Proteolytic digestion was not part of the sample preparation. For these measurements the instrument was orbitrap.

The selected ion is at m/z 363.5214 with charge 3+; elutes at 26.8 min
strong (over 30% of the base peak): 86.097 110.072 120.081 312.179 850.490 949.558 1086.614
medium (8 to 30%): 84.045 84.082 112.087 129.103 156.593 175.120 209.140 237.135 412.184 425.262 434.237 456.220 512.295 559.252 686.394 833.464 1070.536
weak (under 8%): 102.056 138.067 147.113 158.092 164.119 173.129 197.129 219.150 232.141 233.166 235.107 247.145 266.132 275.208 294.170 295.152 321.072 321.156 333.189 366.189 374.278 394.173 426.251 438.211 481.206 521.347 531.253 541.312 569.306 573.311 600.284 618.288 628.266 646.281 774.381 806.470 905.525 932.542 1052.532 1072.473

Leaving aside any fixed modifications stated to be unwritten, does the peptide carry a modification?
Negative.

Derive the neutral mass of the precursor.
Result 1087.542 Da; calc: (m/z − 1.00728) × 3.

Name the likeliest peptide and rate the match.
EGKDFSIHR
Estimated confidence: confident, 99%

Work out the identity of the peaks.
175.120 → y1
312.179 → y2
156.593 → y2^2+
425.262 → y3
512.295 → y4
158.092 → y1-NH3
294.170 → y2-H2O
295.152 → y2-NH3
412.184 → b4-H2O
559.252 → b5-H2O
646.281 → b6-H2O
102.056 → a1
84.045 → immonium E-H2O
84.082 → immonium K-NH3
86.097 → immonium L/I
110.072 → immonium H
112.087 → immonium R-NH3
120.081 → immonium F

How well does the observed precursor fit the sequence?
Error in ppm: +1.2 (calculated m/z 363.5210).

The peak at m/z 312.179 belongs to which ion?
Identity of m/z 312.179: y2 - the last 2 residues (HR), charge 1+.

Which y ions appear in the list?
y1, y2, y3 and y4.